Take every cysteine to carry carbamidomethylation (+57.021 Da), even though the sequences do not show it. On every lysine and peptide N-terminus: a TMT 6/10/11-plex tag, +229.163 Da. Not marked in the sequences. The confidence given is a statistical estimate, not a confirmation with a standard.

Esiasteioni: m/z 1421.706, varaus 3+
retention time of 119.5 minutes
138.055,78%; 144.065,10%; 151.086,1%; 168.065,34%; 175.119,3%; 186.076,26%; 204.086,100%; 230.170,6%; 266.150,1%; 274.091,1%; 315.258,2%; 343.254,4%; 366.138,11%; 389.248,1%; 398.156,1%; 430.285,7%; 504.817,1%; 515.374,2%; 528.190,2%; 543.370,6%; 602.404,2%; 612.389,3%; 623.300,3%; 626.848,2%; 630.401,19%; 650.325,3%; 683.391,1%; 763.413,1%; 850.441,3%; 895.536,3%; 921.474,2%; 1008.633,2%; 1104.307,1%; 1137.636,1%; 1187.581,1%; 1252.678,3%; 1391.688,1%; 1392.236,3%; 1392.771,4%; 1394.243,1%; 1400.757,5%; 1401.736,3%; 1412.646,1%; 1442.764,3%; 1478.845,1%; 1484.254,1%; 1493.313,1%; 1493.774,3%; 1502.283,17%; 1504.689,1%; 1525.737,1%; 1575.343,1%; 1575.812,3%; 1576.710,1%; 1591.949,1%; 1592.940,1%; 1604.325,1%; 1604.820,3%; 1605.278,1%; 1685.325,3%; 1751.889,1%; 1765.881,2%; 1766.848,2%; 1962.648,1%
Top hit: LSLSPPAIEDLLLSSNASLTCTLR plus an N-glycan near 1461 Da; its composition is open, taking the precursor as the M+2 isotope peak
How sure: probable
Next best: none found
Ion assignments: 204.086 = ox HexNAc; 138.055 = ox HexNAc fragment; 168.065 = ox HexNAc-2H2O; 186.076 = ox HexNAc-H2O; 630.401 = b4; 1502.283 = Y1^2+; 366.138 = ox HexHexNAc; 144.065 = ox HexNAc fragment; 430.285 = b2; 230.170 = whole tag; 543.370 = b3; 1400.757 = Y0^2+; 343.254 = b1; 1252.678 = b10; 850.441 = y7; 612.389 = b4-H2O; 650.325 = y5; 895.536 = b7; 175.119 = y1; 623.300 = PPAIED internal; 315.258 = a1; 602.404 = a4; 515.374 = a3; 921.474 = y8; 1008.633 = b8; 528.190 = ox Hex2HexNAc; 1765.881 = Y4^2+; 1592.940 = b13 isotope; 1478.845 = b12; 389.248 = y3; 1591.949 = b13; 763.413 = y6; 266.150 = PPA internal

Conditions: The sample was taken from Equus caballus. Sample conditions: material: saliva; mixed conditions: acute abdominal disease and healthy horses with pooled internal standard. The proteins were cleaved with trypsin. Acquisition instrument: Q Exactive Plus.